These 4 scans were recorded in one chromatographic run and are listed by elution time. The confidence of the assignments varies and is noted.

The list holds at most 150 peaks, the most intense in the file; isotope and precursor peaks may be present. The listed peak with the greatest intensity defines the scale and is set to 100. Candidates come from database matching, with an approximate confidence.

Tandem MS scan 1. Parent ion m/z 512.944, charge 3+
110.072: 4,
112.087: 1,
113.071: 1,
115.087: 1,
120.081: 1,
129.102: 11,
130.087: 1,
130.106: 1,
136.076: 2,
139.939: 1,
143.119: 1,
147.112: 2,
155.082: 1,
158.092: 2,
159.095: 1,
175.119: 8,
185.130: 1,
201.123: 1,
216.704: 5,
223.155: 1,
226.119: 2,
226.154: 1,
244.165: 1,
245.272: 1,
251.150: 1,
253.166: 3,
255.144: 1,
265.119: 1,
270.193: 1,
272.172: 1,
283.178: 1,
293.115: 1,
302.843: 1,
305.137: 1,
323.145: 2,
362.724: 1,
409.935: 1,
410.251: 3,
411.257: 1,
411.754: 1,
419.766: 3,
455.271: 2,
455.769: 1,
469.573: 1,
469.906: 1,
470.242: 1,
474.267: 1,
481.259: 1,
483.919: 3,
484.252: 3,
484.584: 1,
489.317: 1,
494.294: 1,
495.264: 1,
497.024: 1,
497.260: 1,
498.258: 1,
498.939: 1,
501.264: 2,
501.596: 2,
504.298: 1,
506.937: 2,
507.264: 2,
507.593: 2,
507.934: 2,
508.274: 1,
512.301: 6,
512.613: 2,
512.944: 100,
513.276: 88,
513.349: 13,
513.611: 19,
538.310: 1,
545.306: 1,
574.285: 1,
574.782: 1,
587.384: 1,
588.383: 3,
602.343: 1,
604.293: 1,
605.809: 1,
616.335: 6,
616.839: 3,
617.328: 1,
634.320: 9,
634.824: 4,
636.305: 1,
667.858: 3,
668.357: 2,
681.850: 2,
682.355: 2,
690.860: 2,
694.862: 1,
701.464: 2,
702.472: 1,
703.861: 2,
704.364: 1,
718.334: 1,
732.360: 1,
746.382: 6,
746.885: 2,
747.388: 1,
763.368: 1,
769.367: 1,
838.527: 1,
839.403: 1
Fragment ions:
175.119 y1
604.293 y6
718.334 y8
605.809 y13^2
634.320 y14^2
270.193 b2
538.310 b6
410.251 b8^2
616.335 b14^2
681.850 b15^2
158.092 y1-17
703.861 y15-17^2
253.166 b2-17
506.937 parent-18^3
507.264 parent-17^3
512.944 parent^3
112.087 imm(R-17)
159.095 y1-17+i
513.276 parent^3+i
513.611 parent^3+2i
616.839 b14^2+i
634.824 y14^2+i
682.355 b15^2+i
704.364 y15-17^2+i
Rank 1: LRGPGGPR[Dimethyl]GGPSGGMR
Confidence in the match: 0.40
Not ruled out: none close

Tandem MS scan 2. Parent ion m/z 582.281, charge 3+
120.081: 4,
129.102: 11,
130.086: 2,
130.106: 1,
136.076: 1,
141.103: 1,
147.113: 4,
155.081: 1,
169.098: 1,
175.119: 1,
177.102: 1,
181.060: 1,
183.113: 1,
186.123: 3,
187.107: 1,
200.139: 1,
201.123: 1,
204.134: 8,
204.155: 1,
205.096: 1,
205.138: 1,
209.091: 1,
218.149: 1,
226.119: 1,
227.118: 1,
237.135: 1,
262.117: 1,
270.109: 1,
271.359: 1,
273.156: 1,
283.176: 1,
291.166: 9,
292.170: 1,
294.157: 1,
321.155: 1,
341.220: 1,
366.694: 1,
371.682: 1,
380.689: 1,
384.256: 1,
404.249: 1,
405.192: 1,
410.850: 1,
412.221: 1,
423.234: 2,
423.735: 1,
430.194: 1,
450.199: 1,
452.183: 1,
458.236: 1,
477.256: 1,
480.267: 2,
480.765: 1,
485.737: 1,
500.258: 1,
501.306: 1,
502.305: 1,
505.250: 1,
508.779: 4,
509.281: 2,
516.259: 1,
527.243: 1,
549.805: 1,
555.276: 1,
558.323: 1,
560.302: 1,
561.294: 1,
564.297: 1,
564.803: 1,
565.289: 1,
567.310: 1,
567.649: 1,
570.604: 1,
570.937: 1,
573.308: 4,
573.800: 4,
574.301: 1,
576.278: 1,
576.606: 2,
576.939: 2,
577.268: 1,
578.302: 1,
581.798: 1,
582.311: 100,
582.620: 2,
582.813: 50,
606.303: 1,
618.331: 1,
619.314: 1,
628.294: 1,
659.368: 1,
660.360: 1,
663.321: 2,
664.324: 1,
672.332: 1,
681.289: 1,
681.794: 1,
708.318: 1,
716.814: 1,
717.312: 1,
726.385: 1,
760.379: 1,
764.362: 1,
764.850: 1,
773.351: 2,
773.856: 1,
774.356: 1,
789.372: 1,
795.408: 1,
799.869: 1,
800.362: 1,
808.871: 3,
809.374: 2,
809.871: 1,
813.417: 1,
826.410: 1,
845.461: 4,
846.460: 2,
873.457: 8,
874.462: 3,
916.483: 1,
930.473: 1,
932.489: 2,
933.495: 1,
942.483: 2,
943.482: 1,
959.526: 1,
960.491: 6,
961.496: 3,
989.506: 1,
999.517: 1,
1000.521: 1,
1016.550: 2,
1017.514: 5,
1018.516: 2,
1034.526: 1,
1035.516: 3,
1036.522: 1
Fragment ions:
175.119 y1
618.331 y5
681.289 y12^2
716.814 y13^2
773.351 y14^2
808.871 y15^2
200.139 b2
384.256 b4
450.199 b9^2
628.294 b12^2
799.869 y15-18^2
183.113 b2-17
283.176 b7-18^2
576.278 parent-18^3
576.606 parent-17^3
136.076 imm(Y)
576.939 parent-17^3+i
577.268 parent-17^3+2i
681.794 y12^2+i
717.312 y13^2+i
773.856 y14^2+i
774.356 y14^2+2i
809.374 y15^2+i
809.871 y15^2+2i
Rank 1: KALAAAGYDVEKNNSR with a calcium ion in place of two protons (+37.947 Da); the site is not settled
Confidence in the match: 0.40
Not ruled out: none close

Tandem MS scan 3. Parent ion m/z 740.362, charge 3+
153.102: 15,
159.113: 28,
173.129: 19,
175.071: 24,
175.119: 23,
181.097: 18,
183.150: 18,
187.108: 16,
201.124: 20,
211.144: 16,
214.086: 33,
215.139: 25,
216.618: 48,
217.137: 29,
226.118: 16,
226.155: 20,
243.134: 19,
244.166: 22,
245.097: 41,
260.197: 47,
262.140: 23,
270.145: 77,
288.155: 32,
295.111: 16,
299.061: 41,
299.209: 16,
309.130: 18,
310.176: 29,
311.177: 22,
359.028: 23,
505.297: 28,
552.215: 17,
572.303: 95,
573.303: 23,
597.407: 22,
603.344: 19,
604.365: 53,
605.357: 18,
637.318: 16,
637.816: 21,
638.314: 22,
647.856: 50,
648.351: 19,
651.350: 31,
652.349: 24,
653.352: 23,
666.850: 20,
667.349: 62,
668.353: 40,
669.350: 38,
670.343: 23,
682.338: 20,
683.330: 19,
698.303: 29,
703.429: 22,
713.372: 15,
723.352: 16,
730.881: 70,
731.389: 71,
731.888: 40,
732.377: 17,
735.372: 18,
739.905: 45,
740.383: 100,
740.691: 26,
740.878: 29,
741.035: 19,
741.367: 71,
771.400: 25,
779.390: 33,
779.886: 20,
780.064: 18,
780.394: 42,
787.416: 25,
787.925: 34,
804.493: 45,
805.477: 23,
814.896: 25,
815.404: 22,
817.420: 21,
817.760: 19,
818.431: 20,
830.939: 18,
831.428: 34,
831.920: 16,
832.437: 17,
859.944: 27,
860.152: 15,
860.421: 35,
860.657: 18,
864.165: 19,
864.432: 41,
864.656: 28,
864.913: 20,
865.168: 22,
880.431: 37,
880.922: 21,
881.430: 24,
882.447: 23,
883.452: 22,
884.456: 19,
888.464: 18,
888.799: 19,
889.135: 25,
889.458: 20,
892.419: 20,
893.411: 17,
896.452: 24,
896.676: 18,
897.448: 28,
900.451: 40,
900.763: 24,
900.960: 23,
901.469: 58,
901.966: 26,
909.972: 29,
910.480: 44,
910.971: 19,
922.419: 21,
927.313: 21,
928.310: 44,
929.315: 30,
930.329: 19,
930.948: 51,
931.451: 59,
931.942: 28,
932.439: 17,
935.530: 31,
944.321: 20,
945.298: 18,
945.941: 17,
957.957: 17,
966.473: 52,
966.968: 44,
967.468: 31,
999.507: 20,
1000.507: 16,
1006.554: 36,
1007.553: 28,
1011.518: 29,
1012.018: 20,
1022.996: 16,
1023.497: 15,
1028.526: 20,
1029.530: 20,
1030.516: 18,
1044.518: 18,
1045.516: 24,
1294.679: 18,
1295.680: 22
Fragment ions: none
Rank 1: none found

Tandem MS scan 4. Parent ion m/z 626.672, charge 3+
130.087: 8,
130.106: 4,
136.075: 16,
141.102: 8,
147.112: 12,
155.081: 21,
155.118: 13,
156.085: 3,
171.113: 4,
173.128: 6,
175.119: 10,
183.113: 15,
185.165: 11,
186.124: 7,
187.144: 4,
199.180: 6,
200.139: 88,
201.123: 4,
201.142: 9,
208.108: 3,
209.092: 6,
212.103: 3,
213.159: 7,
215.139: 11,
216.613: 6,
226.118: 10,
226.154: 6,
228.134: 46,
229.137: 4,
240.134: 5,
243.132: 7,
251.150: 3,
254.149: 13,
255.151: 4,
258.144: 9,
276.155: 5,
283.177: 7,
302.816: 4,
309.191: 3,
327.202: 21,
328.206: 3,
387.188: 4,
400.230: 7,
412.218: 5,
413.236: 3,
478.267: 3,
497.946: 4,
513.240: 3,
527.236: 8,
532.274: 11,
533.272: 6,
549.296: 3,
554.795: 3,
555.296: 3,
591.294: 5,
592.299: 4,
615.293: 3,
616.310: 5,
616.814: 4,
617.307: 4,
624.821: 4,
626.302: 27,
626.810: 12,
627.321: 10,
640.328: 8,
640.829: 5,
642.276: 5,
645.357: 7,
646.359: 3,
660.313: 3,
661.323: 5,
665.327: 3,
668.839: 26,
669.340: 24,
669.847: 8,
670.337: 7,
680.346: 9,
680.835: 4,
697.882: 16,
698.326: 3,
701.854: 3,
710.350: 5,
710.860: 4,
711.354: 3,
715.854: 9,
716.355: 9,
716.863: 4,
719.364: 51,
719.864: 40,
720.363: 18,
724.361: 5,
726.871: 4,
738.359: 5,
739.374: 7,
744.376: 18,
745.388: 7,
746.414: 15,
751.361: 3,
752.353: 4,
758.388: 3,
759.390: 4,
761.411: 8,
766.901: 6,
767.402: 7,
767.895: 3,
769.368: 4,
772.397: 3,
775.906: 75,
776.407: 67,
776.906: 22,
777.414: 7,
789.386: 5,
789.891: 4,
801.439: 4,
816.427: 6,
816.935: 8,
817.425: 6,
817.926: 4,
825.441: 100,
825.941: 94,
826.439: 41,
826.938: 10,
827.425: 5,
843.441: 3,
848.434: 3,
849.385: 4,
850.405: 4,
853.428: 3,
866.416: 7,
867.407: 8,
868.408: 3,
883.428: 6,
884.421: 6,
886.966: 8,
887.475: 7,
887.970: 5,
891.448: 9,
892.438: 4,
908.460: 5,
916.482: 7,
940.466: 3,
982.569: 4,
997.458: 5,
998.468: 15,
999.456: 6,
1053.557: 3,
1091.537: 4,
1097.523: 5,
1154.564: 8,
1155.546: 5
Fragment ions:
175.119 y1
761.411 y6
554.795 y9^2
640.328 y11^2
668.839 y12^2
719.364 y13^2
775.906 y14^2
825.441 y15^2
228.134 b2
327.202 b3
744.376 y6-17
891.448 y7-17
766.901 y14-18^2
816.427 y15-18^2
309.191 b3-18
843.441 b16-17^2
200.139 a2
155.081 internal PG
173.128 internal SL-28
183.113 internal SL-18
185.165 internal IV-28
187.144 internal LT-28
201.123 internal SL
213.159 internal IV
215.139 internal LT
156.085 internal PG+i
201.142 a2+i
229.137 b2+i
328.206 b3+i
555.296 y9^2+i
640.829 y11^2+i
669.340 y12^2+i
669.847 y12^2+2i
719.864 y13^2+i
720.363 y13^2+2i
767.402 y14-18^2+i
776.407 y14^2+i
776.906 y14^2+2i
777.414 y14^2+3i
816.935 y15-18^2+i
825.941 y15^2+i
826.439 y15^2+2i
826.938 y15^2+3i
Rank 1: NIVLTGGNSLFPGFRER picked at isotope +1
Confidence in the match: 0.99
Not ruled out: none close
Modifications: none; Explained intensity: 59%

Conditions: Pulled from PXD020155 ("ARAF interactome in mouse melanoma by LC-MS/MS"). The material is from Mus musculus. Experimental condition: strain: NRAS-mutated mouse melanoma cells; material: cultured melanoma cells; medium: HAM F-12 with 10% fetal bovine serum; extract: anti-ARAF immunoprecipitation, on-bead tryptic digest. Protease for the digest: trypsin. Peptides were fragmented with HCD and the spectra were recorded on Q Exactive HF-X.